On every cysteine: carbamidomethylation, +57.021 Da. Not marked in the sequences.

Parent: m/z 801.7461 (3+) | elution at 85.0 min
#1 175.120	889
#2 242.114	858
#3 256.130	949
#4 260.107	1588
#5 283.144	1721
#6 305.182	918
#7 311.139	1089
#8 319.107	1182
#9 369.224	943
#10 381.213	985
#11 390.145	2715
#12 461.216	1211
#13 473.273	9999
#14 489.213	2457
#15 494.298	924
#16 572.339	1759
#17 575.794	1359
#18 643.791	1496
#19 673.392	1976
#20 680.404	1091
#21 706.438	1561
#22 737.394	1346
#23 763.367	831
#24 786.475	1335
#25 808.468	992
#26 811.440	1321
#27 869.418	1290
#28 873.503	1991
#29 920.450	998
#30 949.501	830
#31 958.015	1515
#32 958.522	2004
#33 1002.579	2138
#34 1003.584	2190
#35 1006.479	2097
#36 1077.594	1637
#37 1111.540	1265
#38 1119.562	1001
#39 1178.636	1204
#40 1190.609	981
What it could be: {"VCSAAPPSVLNETGFSLTVPASAK": "90%"}
Elemental formula: C105H171N27O35S
Calculated monoisotopic mass: 2402.2152 Da
Backbone bonds with an ion: 11 of 23
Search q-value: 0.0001
Species: Mus musculus
Identified fragments:
- 305.18: y3 +SAK
- 473.27: y5 +PA
- 572.34: y6 +V
- 673.39: y7 +T
- 786.48: y8 +L
- 873.50: y9 +S
- 1077.59: y11 +GF
- 1178.64: y12 +T
- 958.02: y19²⁺
- 260.11: b2 +VC
- 489.21: b5 +SAA
- 869.42: b9
- 949.50: y19-NH3²⁺
- 461.22: a5
- 256.13: internal-PAS
- 319.11: internal-CSA
- 381.21: internal-PPSV
- 390.15: internal-CSAA
- 494.30: internal-PPSVL
- 958.52: y19²⁺ iso1

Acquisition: The biological material was derived from Mus musculus. Recorded for this sample: material: brain tryptic digest; dose: 100 ng peptide injected. Protease: trypsin. Instrument = Q Exactive; fragmentation = HCD.